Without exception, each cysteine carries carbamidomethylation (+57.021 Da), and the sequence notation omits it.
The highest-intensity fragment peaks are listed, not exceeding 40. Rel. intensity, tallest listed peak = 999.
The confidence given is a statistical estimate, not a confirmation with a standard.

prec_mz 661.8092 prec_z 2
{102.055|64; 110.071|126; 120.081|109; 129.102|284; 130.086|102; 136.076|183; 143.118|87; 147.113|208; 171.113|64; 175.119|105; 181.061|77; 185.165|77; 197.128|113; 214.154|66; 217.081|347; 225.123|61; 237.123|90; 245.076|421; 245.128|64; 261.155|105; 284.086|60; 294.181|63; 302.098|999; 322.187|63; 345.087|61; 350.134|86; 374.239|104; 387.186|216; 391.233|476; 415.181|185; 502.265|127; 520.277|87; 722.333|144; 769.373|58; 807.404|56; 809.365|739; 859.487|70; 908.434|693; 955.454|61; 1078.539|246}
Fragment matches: 147.11 [y1], 294.18 [y2], 391.23 [y3], 520.28 [y4], 722.33 [y6], 809.37 [y7], 908.43 [y8], 1078.54 [y10], 245.08 [b2], 302.10 [b3], 415.18 [b4], 129.10 [y1-H2O], 130.09 [y1-NH3], 502.27 [y4-H2O], 284.09 [b3-H2O], 217.08 [a2], 387.19 [a4], 143.12 [int(GL-CO)], 171.11 [int(GL)], 245.13 [int(PF)], 102.06 [imm. E], 120.08 [imm. F]
Match: DEGLVSSDEPFK
Assignment confidence: almost certain, 99%
Formula: C57H87N13O23
Monoisotopic mass: 1321.6038 Da
Precursor error: +0.1 ppm
Matched intensity: 79%
Bond coverage: 9 of 11
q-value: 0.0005
Precursor neutral mass: 1321.604 Da
Order not fixed by the main ion series: D1-E2, S7-D8

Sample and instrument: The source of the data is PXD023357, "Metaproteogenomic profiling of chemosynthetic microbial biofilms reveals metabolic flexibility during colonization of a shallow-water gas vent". Experimental condition: organism: microbial mat metagenome (Epsilon- and Gammaproteobacteria); material: filamentous microbial biofilm; setting: shallow-water marine gas vent, about 3 m depth; extract: total protein, Laemmli buffer and urea, in-gel trypsin digest; method: label-free nanoLC-MS/MS, C18, Q Exactive HF, data-dependent acquisition. The enzyme used for digestion was trypsin.